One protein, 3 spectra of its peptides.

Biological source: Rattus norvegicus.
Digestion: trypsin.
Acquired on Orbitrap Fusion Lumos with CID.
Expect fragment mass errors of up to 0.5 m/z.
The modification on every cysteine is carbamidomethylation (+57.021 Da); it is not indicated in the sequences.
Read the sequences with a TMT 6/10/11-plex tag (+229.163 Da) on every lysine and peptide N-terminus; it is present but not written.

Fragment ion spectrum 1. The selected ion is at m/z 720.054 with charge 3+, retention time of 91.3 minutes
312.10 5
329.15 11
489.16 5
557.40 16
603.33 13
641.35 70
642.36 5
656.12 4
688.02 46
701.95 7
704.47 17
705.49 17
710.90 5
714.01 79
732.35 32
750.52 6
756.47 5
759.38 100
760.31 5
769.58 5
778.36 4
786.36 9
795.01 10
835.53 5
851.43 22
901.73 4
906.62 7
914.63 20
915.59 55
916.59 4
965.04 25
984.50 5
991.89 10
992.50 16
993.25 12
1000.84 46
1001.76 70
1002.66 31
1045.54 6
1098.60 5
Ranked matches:
1. TSANEPSEKDALQPGR [99%]
Labelled peaks: 329.15 is y(3) | 641.35 is y(6) | 756.47 is y(7) | 778.36 is y(12)^2+ | 835.53 is y(13)^2+ | 914.63 is y(15)^2+ | 489.16 is b(3) | 603.33 is b(4) | 732.35 is b(5) | 1045.54 is b(8) | 701.95 is b(9)^2+ | 759.38 is b(10)^2+ | 795.01 is b(11)^2+ | 851.43 is b(12)^2+ | 915.59 is b(13)^2+ | 992.50 is b(15)^2+ | 769.58 is y(12)-H2O^2+ | 750.52 is b(10)-H2O^2+ | 906.62 is b(13)-H2O^2+ | 557.40 is y(8)^2+ or y(13)^3+ | 786.36 is b(11)-NH3^2+ or b(11)-H2O^2+ | 642.36 is y(6) iso1

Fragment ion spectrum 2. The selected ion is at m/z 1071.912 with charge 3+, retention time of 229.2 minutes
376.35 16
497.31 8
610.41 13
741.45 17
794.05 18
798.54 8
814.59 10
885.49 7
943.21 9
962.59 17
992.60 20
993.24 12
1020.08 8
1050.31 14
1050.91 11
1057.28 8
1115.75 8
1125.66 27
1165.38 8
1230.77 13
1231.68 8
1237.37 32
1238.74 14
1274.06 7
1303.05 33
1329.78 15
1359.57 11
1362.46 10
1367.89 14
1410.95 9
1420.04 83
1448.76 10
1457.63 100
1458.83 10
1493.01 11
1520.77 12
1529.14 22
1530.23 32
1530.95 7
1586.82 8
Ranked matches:
1. APVIMGSTEDVQEFLEIYNKDK [99%]
Labelled peaks: 376.35 is y(1) | 962.59 is y(4) | 1125.66 is y(5) | 1238.74 is y(6) | 1367.89 is y(7) | 814.59 is y(9)^2+ | 943.21 is y(11)^2+ | 992.60 is y(12)^2+ | 1050.31 is y(13)^2+ | 1165.38 is y(15)^2+ | 1237.37 is y(17)^2+ | 1303.05 is y(18)^2+ | 1359.57 is y(19)^2+ | 497.31 is b(3) | 610.41 is b(4) | 741.45 is b(5) | 798.54 is b(6) | 885.49 is b(7) | 1230.77 is b(10) | 1329.78 is b(11) | 1586.82 is b(13) | 794.05 is b(13)^2+ | 1362.46 is b(20)^2+ | 1420.04 is b(21)^2+ | 1410.95 is b(21)-H2O^2+ | 1448.76 is y(21)-NH3^2+ or y(21)-H2O^2+ | 1457.63 is y(21)^2+ or b(12) | 1231.68 is b(10) iso1

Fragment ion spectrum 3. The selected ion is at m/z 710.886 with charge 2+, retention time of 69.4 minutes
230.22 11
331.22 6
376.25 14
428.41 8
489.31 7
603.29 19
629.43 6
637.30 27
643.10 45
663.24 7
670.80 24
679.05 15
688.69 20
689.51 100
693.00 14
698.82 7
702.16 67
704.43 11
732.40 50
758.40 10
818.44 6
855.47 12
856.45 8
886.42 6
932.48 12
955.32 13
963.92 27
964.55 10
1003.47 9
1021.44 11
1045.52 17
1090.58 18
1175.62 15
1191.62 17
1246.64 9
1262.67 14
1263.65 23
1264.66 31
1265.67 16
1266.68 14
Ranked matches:
1. TSANEPSEK [99%]
Labelled peaks: 376.25 is y(1) | 689.51 is y(4) | 818.44 is y(5) | 932.48 is y(6) | 1003.47 is y(7) | 1090.58 is y(8) | 331.22 is b(1) | 489.31 is b(3) | 603.29 is b(4) | 732.40 is b(5) | 1045.52 is b(8) | 704.43 is a(5) | 702.16 is parent-H2O^2+

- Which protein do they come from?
  Fructose-1,6-bisphosphatase 1 (Fbp1, P19112).

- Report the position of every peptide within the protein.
  TSANEPSEK (143-151), TSANEPSEKDALQPGR (143-158), APVIMGSTEDVQEFLEIYNKDK (315-336).

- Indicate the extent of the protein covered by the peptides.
  A total of 38 of 363 residues (10%).